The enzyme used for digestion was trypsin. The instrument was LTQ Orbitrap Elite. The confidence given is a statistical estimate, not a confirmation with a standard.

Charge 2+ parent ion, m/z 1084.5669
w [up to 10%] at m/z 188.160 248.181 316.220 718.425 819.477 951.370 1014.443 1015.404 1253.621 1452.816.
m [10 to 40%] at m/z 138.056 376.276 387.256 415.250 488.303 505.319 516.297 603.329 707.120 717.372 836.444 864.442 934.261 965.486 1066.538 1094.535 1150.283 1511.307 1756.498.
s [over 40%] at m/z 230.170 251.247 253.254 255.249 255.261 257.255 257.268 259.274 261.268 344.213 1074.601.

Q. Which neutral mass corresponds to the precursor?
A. 2167.119 Da, where the mass equals 2 times (m/z − 1.00728).

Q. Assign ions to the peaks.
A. {"230.170": "whole tag", "344.213": "b1", "1074.601": "y8", "376.276": "y1", "717.372": "b5", "415.250": "b2", "603.329": "b4", "516.297": "b3", "965.486": "b7", "864.442": "b6", "387.256": "a2", "836.444": "a6", "1066.538": "a8", "488.303": "a3", "505.319": "y2", "1094.535": "b8", "316.220": "a1", "819.477": "y5", "718.425": "y4"}

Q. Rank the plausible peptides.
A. [TMT6plex]-NATSNFTEPTGTNVEK[TMT6plex], probability 99%

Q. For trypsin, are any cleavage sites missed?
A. Missed cleavages: none.

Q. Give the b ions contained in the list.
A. b1, b2, b3, b4, b5, b6, b7 and b8.

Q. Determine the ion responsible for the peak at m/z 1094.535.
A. m/z: 1094.535 | Ion: b8 | Description: the first 8 residues (NATSNFTE), charge 1+